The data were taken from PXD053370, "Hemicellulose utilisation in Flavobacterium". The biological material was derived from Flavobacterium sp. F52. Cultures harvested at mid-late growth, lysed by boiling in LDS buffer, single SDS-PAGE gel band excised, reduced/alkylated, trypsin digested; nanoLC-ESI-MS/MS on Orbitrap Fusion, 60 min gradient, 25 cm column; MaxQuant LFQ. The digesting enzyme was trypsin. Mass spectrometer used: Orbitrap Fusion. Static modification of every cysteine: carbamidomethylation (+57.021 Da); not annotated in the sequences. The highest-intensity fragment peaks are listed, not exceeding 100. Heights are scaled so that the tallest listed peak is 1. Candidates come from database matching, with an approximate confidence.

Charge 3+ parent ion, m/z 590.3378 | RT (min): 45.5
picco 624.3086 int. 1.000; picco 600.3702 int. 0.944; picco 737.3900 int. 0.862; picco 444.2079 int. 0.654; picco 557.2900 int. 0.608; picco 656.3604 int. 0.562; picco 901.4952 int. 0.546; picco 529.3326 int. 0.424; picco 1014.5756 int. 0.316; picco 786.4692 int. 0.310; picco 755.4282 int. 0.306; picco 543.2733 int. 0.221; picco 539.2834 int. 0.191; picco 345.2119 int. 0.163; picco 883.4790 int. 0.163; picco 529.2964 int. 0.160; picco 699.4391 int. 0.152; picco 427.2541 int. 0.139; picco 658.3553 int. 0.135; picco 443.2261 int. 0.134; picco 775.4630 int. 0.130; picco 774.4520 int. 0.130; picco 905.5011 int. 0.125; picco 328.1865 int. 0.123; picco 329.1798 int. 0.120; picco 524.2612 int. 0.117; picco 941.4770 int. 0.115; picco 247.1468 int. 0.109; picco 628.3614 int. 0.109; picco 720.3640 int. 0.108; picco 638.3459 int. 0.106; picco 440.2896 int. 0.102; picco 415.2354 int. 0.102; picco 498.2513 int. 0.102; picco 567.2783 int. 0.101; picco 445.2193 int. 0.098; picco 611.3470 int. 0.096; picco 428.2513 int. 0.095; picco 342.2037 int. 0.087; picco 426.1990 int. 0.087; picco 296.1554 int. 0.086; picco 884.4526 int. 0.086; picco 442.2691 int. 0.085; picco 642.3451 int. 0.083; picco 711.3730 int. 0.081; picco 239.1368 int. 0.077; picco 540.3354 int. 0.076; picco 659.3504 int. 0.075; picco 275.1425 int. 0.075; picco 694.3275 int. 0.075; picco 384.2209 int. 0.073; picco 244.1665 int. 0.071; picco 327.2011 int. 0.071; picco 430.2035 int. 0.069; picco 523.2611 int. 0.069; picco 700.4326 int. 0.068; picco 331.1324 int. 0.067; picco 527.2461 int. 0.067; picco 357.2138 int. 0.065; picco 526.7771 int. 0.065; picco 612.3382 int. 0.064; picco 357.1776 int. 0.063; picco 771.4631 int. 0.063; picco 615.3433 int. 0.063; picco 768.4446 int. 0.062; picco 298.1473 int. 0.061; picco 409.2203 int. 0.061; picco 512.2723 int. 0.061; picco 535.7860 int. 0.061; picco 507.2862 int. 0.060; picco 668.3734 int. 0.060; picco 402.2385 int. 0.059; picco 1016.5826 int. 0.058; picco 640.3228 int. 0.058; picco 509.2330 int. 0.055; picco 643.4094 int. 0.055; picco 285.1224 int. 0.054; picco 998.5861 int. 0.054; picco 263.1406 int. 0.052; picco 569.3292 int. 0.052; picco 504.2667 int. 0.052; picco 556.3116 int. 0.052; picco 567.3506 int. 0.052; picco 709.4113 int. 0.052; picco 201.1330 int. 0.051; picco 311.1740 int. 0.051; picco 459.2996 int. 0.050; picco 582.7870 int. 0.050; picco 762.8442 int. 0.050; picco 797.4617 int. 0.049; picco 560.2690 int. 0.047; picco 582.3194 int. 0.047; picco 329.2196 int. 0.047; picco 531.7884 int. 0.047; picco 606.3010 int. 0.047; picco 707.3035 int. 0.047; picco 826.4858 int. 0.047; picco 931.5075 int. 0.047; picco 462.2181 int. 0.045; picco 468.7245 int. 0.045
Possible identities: {"SGAIDIVVIDSVAALTPK": "99%"}
Mods: none
Formula: C79H137N19O26
Order not fixed by the main ion series: S1-I4, A14-L15, P17-K18
Interpreted peaks: 600.37 = y(6); 444.21 = b(5); 557.29 = b(6); 656.36 = b(7); 901.50 = y(9); 529.33 = y(5); 1014.58 = y(10); 786.47 = y(8); 755.43 = b(8); 539.28 = b(6)-H2O; 345.21 = y(3); 883.48 = y(9)-H2O; 529.30 = a(6); 699.44 = y(7); 427.25 = DIVV internal; 328.19 = y(3)-NH3; 329.18 = b(4); 628.36 = a(7); 638.35 = b(7)-H2O; 440.29 = y(4)-H2O; 342.20 = IDI internal; 426.20 = b(5)-H2O; 244.17 = y(2); 327.20 = y(3)-H2O; 357.21 = AALT internal; 357.18 = GAID internal; 311.17 = b(4)-H2O